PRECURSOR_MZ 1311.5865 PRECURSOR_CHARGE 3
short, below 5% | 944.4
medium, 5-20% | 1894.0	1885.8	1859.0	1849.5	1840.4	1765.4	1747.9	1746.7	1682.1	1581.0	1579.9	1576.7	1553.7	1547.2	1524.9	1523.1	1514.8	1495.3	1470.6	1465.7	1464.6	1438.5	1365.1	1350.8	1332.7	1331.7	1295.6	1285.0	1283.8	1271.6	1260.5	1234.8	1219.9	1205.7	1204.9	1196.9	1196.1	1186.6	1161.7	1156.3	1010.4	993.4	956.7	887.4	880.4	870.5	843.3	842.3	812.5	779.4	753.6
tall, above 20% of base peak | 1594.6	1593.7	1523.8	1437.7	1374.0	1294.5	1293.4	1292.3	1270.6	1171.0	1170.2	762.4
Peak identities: y7 779.4 | y8 880.4 | y9 993.4 | y11 1270.6 | y14 1523.8 | y15²⁺ 842.3 | y17²⁺ 956.7 | y21²⁺ 1170.2 | y22²⁺ 1234.8 | y23²⁺ 1292.3 | y24²⁺ 1374.0 | y26²⁺ 1437.7 | y28²⁺ 1523.1 | y29²⁺ 1579.9 | y31²⁺ 1682.1 | y32²⁺ 1746.7 | b8 887.4 | b9 944.4 | b12 1186.6 | b14 1464.6 | b15 1593.7 | b22²⁺ 1204.9 | b25²⁺ 1331.7 | b27²⁺ 1470.6 | b8-NH3 870.5 | b15-NH3 1576.7 | b22-H2O²⁺ 1196.1 | y11+i 1271.6 | b14+i 1465.7 | y14+i 1524.9 | b15+i 1594.6
Top hit: QQLAEGFLGNGAYDEPSNENNC(+57.02)PGVNYLTSQC(+57.02)SVAK via the M+1 peak
P(correct): 0.20
Runners-up: QQLAEGFLGNGAYDEPSN(+0.98)ENNC(+57.02)PGVNYLTSQC(+57.02)SVAK (confidence 0.20); QQLAEGFLGNGAYDEPSNEN(+0.98)NC(+57.02)PGVNYLTSQC(+57.02)SVAK (confidence 0.15); QQLAEGFLGN(+0.98)GAYDEPSNENNC(+57.02)PGVNYLTSQC(+57.02)SVAK (confidence 0.15)
Precursor neutral mass: 3931.738 Da (M+1 peak)

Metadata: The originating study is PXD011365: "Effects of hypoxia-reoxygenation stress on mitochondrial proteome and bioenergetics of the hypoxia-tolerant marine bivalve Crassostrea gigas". The analysed material came from Magallana gigas. Recorded for this sample: material: gill mitochondria; extract: phosphoprotein-enriched mitochondrial proteins. The proteins underwent trypsin digestion. Fragment masses are of low resolution, good to about 0.5 m/z.